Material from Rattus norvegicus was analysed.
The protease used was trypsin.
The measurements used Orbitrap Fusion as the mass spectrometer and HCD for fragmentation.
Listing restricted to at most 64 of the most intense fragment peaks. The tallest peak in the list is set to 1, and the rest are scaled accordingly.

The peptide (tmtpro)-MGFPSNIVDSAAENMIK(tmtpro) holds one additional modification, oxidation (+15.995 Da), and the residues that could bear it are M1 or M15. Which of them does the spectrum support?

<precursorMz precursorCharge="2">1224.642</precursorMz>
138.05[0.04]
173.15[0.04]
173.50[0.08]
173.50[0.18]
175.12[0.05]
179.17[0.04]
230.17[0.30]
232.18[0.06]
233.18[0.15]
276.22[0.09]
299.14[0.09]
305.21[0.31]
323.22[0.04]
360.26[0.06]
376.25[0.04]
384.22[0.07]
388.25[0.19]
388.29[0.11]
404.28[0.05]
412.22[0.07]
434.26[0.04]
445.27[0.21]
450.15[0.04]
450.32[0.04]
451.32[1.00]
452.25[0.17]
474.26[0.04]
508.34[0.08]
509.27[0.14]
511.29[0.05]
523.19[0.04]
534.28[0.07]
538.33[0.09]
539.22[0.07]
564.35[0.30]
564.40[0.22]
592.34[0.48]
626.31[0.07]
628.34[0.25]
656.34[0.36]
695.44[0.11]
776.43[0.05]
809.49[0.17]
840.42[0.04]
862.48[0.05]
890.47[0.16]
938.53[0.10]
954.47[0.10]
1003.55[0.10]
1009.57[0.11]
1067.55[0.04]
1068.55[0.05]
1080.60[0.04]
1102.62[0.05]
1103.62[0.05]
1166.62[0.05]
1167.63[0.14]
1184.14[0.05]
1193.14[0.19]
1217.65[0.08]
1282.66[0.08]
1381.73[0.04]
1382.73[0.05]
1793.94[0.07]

The peptide is (tmtpro)-M(ox)GFPSNIVDSAAENMIK(tmtpro), with the modification on M1. The site that agrees with b1 at 452.25, b3 at 656.34 and y4 at 809.49 is M1 and not M15.

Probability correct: 99%
Ions assigned: 299.14 is internal-PSN, 305.21 is whole tag, 412.22 is internal-PSNI, 445.27 is b2-CH4SO, 451.32 is y1, 452.25 is b1, 509.27 is b2, 511.29 is internal-PSNIV, 564.40 is y2, 592.34 is b3-CH4SO, 626.31 is internal-PSNIVD, 628.34 is a3, 656.34 is b3, 695.44 is y3, 776.43 is b5-CH4SO, 809.49 is y4, 840.42 is b5, 890.47 is b6-CH4SO, 938.53 is y5, 954.47 is b6, 1003.55 is b7-CH4SO, 1009.57 is y6, 1067.55 is b7, 1068.55 is b7 isotope, 1080.60 is y7, 1102.62 is b8-CH4SO, 1103.62 is b8-CH4SO isotope, 1166.62 is b8, 1167.63 is y8, 1217.65 is b9-CH4SO, 1282.66 is y9, 1381.73 is y10, 1382.73 is y10 isotope